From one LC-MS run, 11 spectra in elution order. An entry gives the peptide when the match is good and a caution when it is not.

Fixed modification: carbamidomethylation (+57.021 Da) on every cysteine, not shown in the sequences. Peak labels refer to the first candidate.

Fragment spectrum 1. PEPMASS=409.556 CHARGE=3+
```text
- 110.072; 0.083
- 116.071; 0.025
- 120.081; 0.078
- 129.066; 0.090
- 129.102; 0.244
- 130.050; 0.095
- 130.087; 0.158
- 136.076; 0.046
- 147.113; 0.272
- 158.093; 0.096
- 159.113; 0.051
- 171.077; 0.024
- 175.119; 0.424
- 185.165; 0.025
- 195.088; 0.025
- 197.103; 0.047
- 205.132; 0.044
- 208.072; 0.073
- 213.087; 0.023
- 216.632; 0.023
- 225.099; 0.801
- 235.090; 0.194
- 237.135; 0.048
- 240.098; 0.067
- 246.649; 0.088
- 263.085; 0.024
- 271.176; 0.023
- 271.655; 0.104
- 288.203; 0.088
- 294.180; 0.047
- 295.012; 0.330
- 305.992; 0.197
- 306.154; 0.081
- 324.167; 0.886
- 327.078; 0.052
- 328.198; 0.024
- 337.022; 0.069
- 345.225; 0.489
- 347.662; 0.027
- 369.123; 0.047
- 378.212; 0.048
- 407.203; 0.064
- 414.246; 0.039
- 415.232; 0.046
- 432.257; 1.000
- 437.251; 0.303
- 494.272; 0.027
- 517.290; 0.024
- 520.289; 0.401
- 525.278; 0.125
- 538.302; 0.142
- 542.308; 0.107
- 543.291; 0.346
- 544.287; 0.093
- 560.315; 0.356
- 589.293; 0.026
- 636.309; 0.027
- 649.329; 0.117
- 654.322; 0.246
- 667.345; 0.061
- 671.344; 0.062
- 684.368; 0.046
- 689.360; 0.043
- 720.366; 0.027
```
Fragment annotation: y1+ +R 175.12, y2+ +L 288.20, y3+ +G 345.23, y4+ +S 432.26, y4++ 216.63, y5+ +Q 560.32, y6+ +E 689.36, b2+ +SH 225.10, b3+ +V 324.17, b4+ +L 437.25, b5+ +T 538.30, b6+ +E 667.35, y1-NH3+ 158.09, y2-NH3+ 271.18, y3-NH3+ 328.20, y4-H2O+ 414.25, y4-NH3+ 415.23, y5-H2O+ 542.31, y5-NH3+ 543.29, y5-H2O++ 271.66, y6-H2O+ 671.34, b3-H2O+ 306.15, b5-H2O+ 520.29, b6-H2O+ 649.33, a2+ 197.10, int HV 237.14, H immonium 110.07
Candidate sequences:
  SHVLTEQSGLR: 99%
PTMs: none | Elemental formula: C51H87N17O18

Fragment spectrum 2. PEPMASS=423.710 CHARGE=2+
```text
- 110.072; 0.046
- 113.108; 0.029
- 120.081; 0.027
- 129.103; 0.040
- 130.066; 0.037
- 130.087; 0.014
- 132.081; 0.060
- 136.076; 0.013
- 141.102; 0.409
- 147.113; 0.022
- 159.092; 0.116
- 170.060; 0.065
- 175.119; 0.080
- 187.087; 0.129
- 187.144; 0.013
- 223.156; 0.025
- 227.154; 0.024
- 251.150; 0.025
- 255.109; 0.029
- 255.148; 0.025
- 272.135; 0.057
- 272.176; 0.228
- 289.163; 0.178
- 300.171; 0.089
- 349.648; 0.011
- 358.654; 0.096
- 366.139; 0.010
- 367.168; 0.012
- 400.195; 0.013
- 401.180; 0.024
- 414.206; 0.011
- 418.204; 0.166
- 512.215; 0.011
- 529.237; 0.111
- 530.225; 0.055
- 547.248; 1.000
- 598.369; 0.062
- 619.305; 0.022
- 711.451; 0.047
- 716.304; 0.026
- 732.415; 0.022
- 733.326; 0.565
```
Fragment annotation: y1+ +R 175.12, y2+ +N 289.16, y3+ +E 418.20, y4+ +E 547.25, y5+ +W 733.33, y5++ 367.17, b2+ +LW 300.17, y2-NH3+ 272.14, y3-H2O+ 400.20, y3-NH3+ 401.18, y4-H2O+ 529.24, y4-NH3+ 530.23, y5-NH3+ 716.30, y5-NH3++ 358.65, a2+ 272.18, W immonium 159.09
Candidate sequences:
  LWEENR: 99%
PTMs: none | Elemental formula: C37H55N11O12

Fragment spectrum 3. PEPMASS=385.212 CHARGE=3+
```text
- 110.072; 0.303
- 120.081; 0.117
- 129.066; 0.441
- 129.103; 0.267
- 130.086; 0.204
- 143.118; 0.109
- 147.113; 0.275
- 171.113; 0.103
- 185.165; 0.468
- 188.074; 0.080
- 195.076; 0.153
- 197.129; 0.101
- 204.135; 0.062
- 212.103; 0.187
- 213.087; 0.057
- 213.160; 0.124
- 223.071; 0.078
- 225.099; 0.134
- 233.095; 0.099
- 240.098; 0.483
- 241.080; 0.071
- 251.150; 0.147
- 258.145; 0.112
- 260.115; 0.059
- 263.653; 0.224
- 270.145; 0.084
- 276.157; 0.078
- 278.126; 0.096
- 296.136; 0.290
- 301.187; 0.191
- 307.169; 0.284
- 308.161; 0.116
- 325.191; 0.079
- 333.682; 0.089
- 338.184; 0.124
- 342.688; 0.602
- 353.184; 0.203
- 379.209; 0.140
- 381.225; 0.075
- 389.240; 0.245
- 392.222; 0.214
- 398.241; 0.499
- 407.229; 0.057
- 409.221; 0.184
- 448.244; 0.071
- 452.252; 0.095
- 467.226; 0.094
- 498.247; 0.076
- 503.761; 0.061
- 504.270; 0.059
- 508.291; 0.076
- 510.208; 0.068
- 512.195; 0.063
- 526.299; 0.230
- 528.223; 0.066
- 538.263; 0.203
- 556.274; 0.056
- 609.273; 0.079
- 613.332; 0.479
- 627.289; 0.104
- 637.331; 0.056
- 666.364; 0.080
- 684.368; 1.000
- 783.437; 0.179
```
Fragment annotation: y1+ +K 147.11, y2+ +E 276.16, y3+ +L 389.24, y4+ +H 526.30, y4++ 263.65, y5+ +S 613.33, y5++ 307.17, y6+ +A 684.37, y6++ 342.69, y7+ +V 783.44, y7++ 392.22, y1-H2O+ 129.10, y1-NH3+ 130.09, y2-H2O+ 258.15, y4-H2O+ 508.29, y6-H2O+ 666.36, y6-H2O++ 333.68, b2-H2O+ 240.10, b2-NH3+ 241.08, b3-H2O+ 353.18, b4-H2O+ 452.25, parent-H2O+++ 379.21, int VA-CO 143.12, int VA 171.11, int LV-CO 185.17, int LV 213.16, int SH 225.10, int HL 251.15, int ASH-H2O 278.13, int ASH 296.14, int SHL 338.18, int ASHL 409.22, int SHLE 467.23, H immonium 110.07
Candidate sequences:
  Q(+0.98)QLVASHLEK: 75%
  QQ(+0.98)LVASHLEK: 20%
Localization is not certain.

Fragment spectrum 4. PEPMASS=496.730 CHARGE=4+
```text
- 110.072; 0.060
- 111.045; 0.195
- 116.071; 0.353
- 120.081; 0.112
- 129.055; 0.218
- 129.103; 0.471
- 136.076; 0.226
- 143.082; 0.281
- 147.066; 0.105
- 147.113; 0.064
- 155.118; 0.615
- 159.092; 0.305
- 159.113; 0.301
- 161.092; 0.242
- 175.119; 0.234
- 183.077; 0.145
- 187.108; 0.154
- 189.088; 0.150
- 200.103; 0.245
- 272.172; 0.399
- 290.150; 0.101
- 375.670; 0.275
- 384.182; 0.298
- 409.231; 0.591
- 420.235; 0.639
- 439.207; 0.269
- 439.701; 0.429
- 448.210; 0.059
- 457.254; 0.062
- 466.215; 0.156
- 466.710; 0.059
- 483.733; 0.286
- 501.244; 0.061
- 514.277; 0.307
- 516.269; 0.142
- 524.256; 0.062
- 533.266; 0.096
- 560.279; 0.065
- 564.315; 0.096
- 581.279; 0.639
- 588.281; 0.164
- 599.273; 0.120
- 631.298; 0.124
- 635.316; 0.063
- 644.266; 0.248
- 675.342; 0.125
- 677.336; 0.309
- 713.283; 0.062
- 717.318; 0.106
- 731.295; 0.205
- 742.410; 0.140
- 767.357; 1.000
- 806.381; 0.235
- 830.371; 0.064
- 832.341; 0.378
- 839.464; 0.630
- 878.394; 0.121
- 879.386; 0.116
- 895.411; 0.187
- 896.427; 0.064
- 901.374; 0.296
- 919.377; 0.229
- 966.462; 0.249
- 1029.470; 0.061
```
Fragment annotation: y1+ +R 175.12, y2+ +P 272.17, y3+ +H 409.23, y4+ +D 524.26, y5+ +G 581.28, y6+ +W 767.36, y6++ 384.18, y7+ +Q 895.41, y7++ 448.21, y8+ +A 966.46, y8++ 483.73, y9++ +V 533.27, y12+++ +EDS 466.22, y16+++ 599.27, b2+ +ST 189.09, b6+ 588.28, b7+ +E 717.32, b8+ +D 832.34, b9+ +S 919.38, y6-NH3++ 375.67, y7-NH3+ 878.39, y7-H2O++ 439.21, y7-NH3++ 439.70, b9-H2O+ 901.37, a2+ 161.09, a6+ 560.28, int SV-CO 159.11, int SV 187.11, int AQ 200.10, H immonium 110.07, W immonium 159.09
Candidate sequences:
  STGRGEEDSVAQWGDHPR: 99%
PTMs: none | Elemental formula: C81H122N28O31

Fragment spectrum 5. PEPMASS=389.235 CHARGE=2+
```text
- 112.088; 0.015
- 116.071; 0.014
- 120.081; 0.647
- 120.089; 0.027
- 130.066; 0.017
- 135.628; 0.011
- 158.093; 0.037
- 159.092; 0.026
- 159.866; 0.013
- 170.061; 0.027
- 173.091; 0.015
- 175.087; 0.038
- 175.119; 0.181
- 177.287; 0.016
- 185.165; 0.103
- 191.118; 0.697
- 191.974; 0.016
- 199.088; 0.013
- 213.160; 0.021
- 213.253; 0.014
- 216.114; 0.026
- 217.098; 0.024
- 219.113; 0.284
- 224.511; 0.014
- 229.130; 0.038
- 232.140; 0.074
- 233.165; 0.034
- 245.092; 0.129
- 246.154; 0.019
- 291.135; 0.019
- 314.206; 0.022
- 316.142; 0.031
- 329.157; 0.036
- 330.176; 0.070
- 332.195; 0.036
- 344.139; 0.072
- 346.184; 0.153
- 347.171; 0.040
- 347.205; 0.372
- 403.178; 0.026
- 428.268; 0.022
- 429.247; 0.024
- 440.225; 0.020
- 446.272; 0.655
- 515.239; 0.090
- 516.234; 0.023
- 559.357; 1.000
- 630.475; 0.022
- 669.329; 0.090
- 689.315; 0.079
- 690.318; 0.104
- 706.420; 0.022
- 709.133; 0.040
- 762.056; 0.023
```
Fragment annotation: y1+ +R 175.12, y2+ +A 246.15, y3+ +T 347.21, y4+ +V 446.27, y5+ +L 559.36, y6+ +F 706.42, b2+ +AF 219.11, b3+ +L 332.20, y1-NH3+ 158.09, y2-NH3+ 229.13, y3-NH3+ 330.18, y4-H2O+ 428.27, y4-NH3+ 429.25, a2+ 191.12, int TA 173.09, int LV-CO 185.17, int LV 213.16, int LVT 314.21, R-NH3 immonium 112.09, F immonium 120.08
Candidate sequences:
  AFLVTAR: 99%
PTMs: none | Elemental formula: C36H60N10O9

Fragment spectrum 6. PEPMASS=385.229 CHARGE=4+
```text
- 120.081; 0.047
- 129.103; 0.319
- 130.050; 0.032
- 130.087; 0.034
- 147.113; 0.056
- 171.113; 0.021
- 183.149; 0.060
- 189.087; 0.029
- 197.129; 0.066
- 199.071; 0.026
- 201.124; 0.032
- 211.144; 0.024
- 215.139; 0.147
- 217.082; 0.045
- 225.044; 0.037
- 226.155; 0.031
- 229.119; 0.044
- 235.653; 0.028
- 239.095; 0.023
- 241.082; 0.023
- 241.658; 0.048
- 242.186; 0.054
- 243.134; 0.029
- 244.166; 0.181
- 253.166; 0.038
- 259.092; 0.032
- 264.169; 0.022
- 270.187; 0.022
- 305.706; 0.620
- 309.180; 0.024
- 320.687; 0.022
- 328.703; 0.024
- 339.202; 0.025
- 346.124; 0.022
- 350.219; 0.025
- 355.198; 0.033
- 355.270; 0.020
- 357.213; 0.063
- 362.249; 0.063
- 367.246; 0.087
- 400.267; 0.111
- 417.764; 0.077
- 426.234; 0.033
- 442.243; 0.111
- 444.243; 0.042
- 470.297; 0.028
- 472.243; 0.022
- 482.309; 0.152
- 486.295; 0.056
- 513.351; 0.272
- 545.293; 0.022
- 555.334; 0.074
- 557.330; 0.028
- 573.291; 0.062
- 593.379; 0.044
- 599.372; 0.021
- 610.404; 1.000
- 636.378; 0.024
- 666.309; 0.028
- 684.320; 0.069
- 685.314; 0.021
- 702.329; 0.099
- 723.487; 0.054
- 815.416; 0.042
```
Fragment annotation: y1+ +K 147.11, y2+ +P 244.17, y3+ +R 400.27, y4+ +L 513.35, y5+ +P 610.40, y5++ 305.71, y6+ +L 723.49, y6++ 362.25, b2+ +LK 242.19, b3+ +L 355.27, b4+ +D 470.30, b4++ 235.65, b5+ +S 557.33, b7+ +EQ(+0.98) 815.42, y1-H2O+ 129.10, y1-NH3+ 130.09, y2-H2O+ 226.16, y5-NH3+ 593.38, int LP-CO 183.15, int SE-CO 189.09, int SE-H2O 199.07, int LD-CO 201.12, int LP 211.14, int Q(+0.98)L-CO 215.14, int SE 217.08, int LD 229.12, int EQ(+0.98)-H2O 241.08, int Q(+0.98)L 243.13, int EQ(+0.98) 259.09, int SEQ(+0.98) 346.12, int KLD 357.21, int PLR 367.25, int KLDS 444.24
Candidate sequences:
  LKLDSEQ(+0.98)LPLRPK: 99%
PTMs: deamidation on Q7 | Elemental formula: C69H120N18O21

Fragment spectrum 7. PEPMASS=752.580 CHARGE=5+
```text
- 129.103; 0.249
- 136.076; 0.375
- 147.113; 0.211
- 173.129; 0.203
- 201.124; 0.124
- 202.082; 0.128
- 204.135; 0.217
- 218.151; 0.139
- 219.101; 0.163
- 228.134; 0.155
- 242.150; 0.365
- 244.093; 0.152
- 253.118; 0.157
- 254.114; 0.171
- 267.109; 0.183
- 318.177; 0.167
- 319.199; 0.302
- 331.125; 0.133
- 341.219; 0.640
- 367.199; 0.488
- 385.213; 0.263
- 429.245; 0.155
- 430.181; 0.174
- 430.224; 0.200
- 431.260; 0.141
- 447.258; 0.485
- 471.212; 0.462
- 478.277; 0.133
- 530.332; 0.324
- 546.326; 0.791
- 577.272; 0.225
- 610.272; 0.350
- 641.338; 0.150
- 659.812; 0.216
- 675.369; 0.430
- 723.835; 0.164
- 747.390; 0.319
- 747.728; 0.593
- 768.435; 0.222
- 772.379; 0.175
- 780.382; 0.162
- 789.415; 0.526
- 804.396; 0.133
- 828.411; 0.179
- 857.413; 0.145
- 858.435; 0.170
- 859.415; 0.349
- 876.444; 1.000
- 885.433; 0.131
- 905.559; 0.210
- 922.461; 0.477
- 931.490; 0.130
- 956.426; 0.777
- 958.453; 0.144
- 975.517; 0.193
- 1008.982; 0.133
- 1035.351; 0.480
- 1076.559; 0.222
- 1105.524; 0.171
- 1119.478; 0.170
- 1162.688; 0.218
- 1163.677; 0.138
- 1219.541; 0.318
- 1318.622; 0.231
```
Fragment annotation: y1+ +K 147.11, y2+ +A 218.15, y3+ +T 319.20, y4+ +Q 447.26, y5+ +V 546.33, y6+ +E 675.37, y7+ +N 789.42, y8+ +S 876.44, y9+ +V 975.52, y10+ +T 1076.56, b2+ +IQ 242.15, b3+ +V 341.22, b4+ +H 478.28, b5+ +Y 641.34, b6+ +Y 804.40, b10+ 1219.54, b10++ 610.27, b11+ +V 1318.62, b11++ 659.81, b12++ +Q 723.84, b13++ +L 780.38, y1-H2O+ 129.10, y2-NH3+ 201.12, y4-H2O+ 429.25, y7-NH3+ 772.38, y8-H2O+ 858.44, y8-NH3+ 859.42, int SN 202.08, int QV 228.13, int QD 244.09, int QDS 331.13, Y immonium 136.08
Candidate sequences:
  IQVHYYEDGNVQLVSHKDIQDSLTVSNEVQTAK selected as M+1: 85%
  IQVHYYEDGNVQLVSHKDIQ(+0.98)DSLTVSNEVQTAK: 5%
Either deamidation, or the instrument picked a heavier isotope.
PTMs: none | Elemental formula: C163H257N45O57

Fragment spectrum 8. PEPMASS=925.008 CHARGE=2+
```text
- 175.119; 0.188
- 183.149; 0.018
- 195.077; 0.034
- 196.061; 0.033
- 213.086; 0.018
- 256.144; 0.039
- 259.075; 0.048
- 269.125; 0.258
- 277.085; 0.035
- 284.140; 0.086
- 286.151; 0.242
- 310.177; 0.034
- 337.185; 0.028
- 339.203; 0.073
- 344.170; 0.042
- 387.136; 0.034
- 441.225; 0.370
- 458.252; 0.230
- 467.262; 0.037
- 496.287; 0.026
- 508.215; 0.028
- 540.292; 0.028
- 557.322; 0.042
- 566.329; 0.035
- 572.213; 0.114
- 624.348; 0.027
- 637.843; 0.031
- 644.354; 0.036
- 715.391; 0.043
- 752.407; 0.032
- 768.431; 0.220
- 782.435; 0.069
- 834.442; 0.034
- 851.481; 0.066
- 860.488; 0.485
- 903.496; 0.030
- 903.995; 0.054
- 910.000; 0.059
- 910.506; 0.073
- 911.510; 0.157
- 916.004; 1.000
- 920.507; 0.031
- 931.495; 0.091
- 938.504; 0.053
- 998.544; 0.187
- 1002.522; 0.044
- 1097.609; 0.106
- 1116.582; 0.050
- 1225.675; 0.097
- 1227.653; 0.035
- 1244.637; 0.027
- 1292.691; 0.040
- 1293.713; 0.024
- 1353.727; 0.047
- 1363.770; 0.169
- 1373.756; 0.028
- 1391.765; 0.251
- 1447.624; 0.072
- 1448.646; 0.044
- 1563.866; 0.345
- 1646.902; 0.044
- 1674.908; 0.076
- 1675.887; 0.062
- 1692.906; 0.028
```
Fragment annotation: y1+ +R 175.12, y3+ +PW 458.25, y4+ +V 557.32, y5+ +S 644.35, y6+ +A 715.39, y8+ +PV 911.51, y9+ +S 998.54, y10+ +V 1097.61, y11+ +Q 1225.68, y12+ +Q 1353.73, y14+ +PL 1563.87, y14++ 782.44, y15++ +R 860.49, b2+ +ER 286.15, b4+ +PL 496.29, b5+ +Q 624.35, b6+ +Q 752.41, b7+ +V 851.48, b8+ +S 938.50, b12+ 1292.69, b13+ +V 1391.77, b15+ +PW 1674.91, y2-NH3+ 344.17, y3-NH3+ 441.23, y4-NH3+ 540.29, b2-NH3+ 269.13, b7-NH3+ 834.44, b12-H2O++ 637.84, b13-H2O+ 1373.76, a8+ 910.51, a13+ 1363.77, a15+ 1646.90, parent-H2O++ 916.00, int PW-CO 256.14, int PW 284.14, int PLQ 339.20, int PLQQ 467.26, int PLQQV 566.33
Candidate sequences:
  ERPLQQVSPVASVPWR: 99%
PTMs: none | Elemental formula: C83H133N25O23

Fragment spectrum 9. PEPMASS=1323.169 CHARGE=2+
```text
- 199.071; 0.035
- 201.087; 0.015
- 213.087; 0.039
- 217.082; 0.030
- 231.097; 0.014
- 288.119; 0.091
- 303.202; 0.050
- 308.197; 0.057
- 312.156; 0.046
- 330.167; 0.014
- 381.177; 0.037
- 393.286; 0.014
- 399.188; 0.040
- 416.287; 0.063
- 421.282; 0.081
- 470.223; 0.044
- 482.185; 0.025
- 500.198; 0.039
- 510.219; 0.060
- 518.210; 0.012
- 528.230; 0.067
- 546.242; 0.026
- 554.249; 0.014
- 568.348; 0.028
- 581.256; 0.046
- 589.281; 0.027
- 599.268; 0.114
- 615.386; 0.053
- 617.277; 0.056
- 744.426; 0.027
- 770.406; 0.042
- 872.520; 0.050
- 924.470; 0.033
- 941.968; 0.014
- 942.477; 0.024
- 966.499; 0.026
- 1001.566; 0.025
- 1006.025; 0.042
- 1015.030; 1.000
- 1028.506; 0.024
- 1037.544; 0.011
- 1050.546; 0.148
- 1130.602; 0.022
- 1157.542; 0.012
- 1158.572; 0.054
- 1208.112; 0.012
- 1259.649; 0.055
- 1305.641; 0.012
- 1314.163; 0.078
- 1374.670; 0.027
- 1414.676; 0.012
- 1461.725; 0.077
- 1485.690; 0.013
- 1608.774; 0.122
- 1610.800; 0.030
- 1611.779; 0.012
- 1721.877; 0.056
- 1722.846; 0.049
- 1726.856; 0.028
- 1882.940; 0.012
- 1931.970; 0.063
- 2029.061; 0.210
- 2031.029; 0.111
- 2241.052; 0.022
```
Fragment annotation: y3+ +GVK 303.20, y4+ +L 416.29, y6+ +AQ 615.39, y7+ +E 744.43, y8+ +K 872.52, y9+ +E 1001.57, y10+ +E 1130.60, y11+ +E 1259.65, y12+ +D 1374.67, y13+ +S 1461.73, y14+ +F 1608.77, y15+ +L 1721.88, y17+ +PL 1931.97, y17++ 966.50, y18+ +P 2029.06, y18++ 1015.03, y19++ +A 1050.55, y21++ +SE 1158.57, y22++ +V 1208.11, b2+ +ET 231.10, b3+ +V 330.17, b5+ +SE 546.24, b6+ +A 617.28, b9+ +PPL 924.47, b10+ +L 1037.54, y18-H2O++ 1006.03, b2-H2O+ 213.09, b3-H2O+ 312.16, b4-H2O+ 399.19, b5-H2O+ 528.23, b6-H2O+ 599.27, a6+ 589.28, parent-H2O++ 1314.16, int SE-H2O 199.07, int EA 201.09, int SE 217.08, int SEA 288.12, int PPL 308.20, int PPLL 421.28, int PPLLF 568.35
Candidate sequences:
  ETVSEAPPLLFSDEEEKEAQLGVK: 99%
PTMs: none | Elemental formula: C116H185N27O43

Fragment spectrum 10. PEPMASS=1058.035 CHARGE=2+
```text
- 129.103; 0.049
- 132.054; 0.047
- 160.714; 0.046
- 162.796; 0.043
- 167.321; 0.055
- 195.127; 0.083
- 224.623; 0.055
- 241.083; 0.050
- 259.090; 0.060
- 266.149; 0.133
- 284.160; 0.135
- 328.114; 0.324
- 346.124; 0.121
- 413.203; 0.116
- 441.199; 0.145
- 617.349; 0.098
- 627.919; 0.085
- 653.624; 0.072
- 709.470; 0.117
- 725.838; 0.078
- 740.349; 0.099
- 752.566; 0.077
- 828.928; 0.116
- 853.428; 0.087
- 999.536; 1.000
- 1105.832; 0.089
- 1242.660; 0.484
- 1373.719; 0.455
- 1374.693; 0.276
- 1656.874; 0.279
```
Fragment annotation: y5+ 617.35, y9+ 999.54, y12+ +GSV 1242.66, y16+ 1656.87, y16++ 828.93, b2+ +EQ(+0.98) 259.09, b3+ +S 346.12, y1-H2O+ 129.10, b2-H2O+ 241.08, b3-H2O+ 328.11, b4-H2O+ 441.20, int PSV-H2O 266.15, int PSV 284.16, int SVPE 413.20
Candidate sequences:
  EQ(+0.98)SLPSVMGSVPEGVLEDIK: 90%
PTMs: deamidation on Q2 | Elemental formula: C91H151N21O34S

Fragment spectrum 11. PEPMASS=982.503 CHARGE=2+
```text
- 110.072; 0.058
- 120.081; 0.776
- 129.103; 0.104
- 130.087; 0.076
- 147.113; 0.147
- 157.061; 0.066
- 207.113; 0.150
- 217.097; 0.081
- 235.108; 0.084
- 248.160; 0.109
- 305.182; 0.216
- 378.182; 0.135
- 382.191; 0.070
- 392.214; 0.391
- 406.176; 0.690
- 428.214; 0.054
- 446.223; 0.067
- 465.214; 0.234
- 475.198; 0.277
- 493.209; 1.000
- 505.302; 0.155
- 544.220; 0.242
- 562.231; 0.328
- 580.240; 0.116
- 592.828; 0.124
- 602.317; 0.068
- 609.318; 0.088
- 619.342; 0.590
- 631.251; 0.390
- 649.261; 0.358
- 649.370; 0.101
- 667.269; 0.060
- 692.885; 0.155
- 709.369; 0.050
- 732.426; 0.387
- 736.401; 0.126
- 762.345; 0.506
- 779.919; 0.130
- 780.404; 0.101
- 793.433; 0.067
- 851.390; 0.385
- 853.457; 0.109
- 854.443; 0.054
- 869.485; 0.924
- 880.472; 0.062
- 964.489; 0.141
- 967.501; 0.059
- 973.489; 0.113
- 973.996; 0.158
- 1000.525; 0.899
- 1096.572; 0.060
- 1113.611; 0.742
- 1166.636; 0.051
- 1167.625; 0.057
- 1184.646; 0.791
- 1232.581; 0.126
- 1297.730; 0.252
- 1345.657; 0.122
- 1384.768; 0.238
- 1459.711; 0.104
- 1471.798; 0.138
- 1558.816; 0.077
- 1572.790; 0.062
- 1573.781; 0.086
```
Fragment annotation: y1+ +K 147.11, y2+ +T 248.16, y3+ +G 305.18, y4+ +S 392.21, y5+ +L 505.30, y6+ +N 619.34, y7+ +I 732.43, y8+ +H 869.49, y9+ +M 1000.53, y10+ +L 1113.61, y11+ +A 1184.65, y11++ 592.83, y12+ +L 1297.73, y12++ 649.37, y13+ +S 1384.77, y13++ 692.89, y14+ +S 1471.80, y14++ 736.40, y15+ +S 1558.82, y15++ 779.92, y16++ +F 853.46, b3+ +(-17.03)-QFF 406.18, b4+ +S 493.21, b5+ +S 580.24, b6+ +S 667.27, b8+ +LA 851.39, b11+ +LMH 1232.58, b12+ +I 1345.66, b13+ +N 1459.71, b14+ +L 1572.79, y1-H2O+ 129.10, y1-NH3+ 130.09, y6-NH3+ 602.32, y11-H2O+ 1166.64, y11-NH3+ 1167.63, b4-H2O+ 475.20, b5-H2O+ 562.23, b6-H2O+ 649.26, b7-H2O+ 762.35, a3+ 378.18, a4+ 465.21, parent-H2O++ 973.49, parent-NH3++ 974.00, int FS-CO 207.11, int FS-H2O 217.10, int FS 235.11, int LMH 382.19, H immonium 110.07, F immonium 120.08, b14+ isotope 1573.78
Candidate sequences:
  (-17.03)-QFFSSSLALMHINLSGTK: 99%
PTMs: cyclisation to pyroglutamate on the N-terminus | Elemental formula: C89H138N22O26S

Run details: Organism: Homo sapiens. Peptides were generated by digestion with trypsin. The data were collected using HCD fragmentation.